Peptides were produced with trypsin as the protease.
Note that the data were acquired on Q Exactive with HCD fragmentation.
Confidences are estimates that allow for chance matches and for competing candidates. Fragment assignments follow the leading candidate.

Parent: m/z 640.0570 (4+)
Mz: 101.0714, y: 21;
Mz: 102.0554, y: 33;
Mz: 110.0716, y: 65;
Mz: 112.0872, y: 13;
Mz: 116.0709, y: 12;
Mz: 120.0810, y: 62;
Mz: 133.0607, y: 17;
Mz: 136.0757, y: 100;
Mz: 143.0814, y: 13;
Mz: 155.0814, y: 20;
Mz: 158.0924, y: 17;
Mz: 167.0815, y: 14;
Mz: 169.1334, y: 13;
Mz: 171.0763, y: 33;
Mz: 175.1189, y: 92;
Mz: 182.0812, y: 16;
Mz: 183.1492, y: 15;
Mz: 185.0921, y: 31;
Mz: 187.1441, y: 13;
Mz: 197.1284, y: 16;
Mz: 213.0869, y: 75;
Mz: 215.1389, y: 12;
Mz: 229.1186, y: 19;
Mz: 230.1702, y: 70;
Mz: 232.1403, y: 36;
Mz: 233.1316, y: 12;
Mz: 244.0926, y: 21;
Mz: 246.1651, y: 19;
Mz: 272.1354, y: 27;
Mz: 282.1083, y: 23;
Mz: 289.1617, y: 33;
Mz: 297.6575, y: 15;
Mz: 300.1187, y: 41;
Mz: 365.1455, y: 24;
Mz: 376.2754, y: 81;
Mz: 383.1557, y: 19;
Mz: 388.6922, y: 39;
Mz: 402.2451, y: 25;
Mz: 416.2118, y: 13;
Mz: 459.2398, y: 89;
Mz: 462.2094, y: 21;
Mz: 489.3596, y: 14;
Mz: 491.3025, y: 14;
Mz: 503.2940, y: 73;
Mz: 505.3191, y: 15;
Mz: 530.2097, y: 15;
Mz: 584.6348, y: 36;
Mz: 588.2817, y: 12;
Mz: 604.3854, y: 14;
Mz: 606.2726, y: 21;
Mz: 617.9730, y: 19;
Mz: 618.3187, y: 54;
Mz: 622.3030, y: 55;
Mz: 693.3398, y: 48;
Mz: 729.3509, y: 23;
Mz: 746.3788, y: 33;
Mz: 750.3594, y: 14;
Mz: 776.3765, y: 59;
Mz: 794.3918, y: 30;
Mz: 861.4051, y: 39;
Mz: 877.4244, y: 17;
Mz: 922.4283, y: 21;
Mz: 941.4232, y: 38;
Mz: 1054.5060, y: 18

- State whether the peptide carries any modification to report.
  Yes, the following: a TMT 6/10/11-plex tag on the N-terminus and oxidation on M6.

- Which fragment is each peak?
  175.12 [y1 +R] | 289.16 [y2 +N] | 402.25 [y3 +I] | 503.29 [y4 +T] | 618.32 [y5 +D] | 746.38 [y6 +Q] | 861.41 [y7 +D] | 459.24 [b2 +(+229.16)-ND] | 622.30 [b3 +Y] | 693.34 [b4 +A] | 794.39 [b5 +T] | 941.42 [b6 +M(+15.99)] | 1054.51 [b7 +L] | 158.09 [y1-NH3] | 272.14 [y2-NH3] | 729.35 [y6-NH3] | 776.38 [b5-H2O] | 877.42 [b6-CH4SO] | 185.09 [int(PD-CO)] | 187.14 [int(TI-CO)] | 197.13 [int(TI-H2O)] | 213.09 [int(PD)] | 215.14 [int(TI)] | 229.12 [int(ID)] | 244.09 [int(DQ)] | 282.11 [int(PDS-H2O)] | 300.12 [int(PDS)] | 530.21 [int(PDSTE)] | 101.07 [immonium Q] | 102.06 [immonium E] | 112.09 [immonium R-NH3] | 136.08 [immonium Y] | 230.17 [whole tag]

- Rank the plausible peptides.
  (+229.16)-NDYATM(+15.99)LPDSTEIDQDTINR
Probability correct: 0.90

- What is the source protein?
  Collagen alpha-2(VI) chain (COL6A2, P12110), residues 214 to 233.

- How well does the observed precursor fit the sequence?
  Calculation gives m/z 640.0536, hence an error of +5.3 ppm.

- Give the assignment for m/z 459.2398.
  The peak at m/z 459.2398 belongs to b2, i.e. the first 2 residues (ND), charge 1+.